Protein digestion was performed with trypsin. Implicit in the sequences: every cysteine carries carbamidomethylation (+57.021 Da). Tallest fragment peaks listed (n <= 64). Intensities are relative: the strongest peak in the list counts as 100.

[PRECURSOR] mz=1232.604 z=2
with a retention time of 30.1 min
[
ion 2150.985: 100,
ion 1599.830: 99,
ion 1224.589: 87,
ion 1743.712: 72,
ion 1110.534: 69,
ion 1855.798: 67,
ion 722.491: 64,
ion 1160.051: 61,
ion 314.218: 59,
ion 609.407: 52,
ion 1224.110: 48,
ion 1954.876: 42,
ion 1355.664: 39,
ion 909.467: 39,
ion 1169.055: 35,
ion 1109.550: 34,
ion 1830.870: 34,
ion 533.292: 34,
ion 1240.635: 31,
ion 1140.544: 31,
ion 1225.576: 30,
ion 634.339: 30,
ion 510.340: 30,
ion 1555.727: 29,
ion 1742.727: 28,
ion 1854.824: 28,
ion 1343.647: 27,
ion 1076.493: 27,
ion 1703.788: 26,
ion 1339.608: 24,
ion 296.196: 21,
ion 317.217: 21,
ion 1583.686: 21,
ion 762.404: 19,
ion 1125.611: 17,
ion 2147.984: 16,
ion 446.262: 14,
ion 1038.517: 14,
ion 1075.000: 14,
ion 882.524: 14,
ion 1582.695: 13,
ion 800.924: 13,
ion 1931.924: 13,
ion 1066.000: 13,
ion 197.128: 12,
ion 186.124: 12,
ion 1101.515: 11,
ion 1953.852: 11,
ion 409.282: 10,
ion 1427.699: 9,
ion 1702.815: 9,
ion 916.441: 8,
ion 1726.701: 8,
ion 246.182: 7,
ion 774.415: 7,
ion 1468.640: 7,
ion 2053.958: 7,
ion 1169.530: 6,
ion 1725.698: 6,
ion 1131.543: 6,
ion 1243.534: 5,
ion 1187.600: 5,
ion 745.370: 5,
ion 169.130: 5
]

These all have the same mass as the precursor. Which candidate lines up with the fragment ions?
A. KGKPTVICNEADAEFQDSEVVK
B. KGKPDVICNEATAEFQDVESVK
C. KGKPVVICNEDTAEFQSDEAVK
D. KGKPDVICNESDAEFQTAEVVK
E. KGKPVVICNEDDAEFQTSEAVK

E
Matched ions (b and y): 5 for A, 5 for B, 21 for C, 6 for D and 32 for E.

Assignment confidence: very high
Peak annotations: y(2)+ (246.182); y(3)+ (317.217); y(4)+ (446.262); y(5)+ (533.292); y(6)+ (634.339); y(7)+ (762.404); y(8)+ (909.467); y(9)+ (1038.517); y(10)+ (1109.550); y(11)+ (1224.589); y(12)+ (1339.608); y(13)+ (1468.640); y(14)+ (1582.695); y(15)+ (1742.727); y(16)+ (1855.798); y(17)+ (1954.876); y(18)+ (2053.958); y(19)+ (2150.985); b(2)+ (186.124); b(3)+ (314.218); b(5)+ (510.340); b(6)+ (609.407); b(7)+ (722.491); b(8)+ (882.524); b(10)+ (1125.611); b(11)+ (1240.635); b(12)+ (1355.664); b(14)+ (1555.727); b(15)+ (1702.815); b(16)+ (1830.870); b(17)+ (1931.924); b(19)+ (2147.984); y(7)-NH3+ (745.370); y(15)-NH3+ (1725.698); y(20)-NH3++ (1131.543); y(21)-NH3++ (1160.051); b(19)-NH3++ (1066.000); b(20)-NH3++ (1101.515); p-NH3++ (1224.110); internal PV (197.128); internal PVV (296.196); internal PVVI (409.282); y(14)+ iso1 (1583.686); y(15)-NH3+ iso1 (1726.701)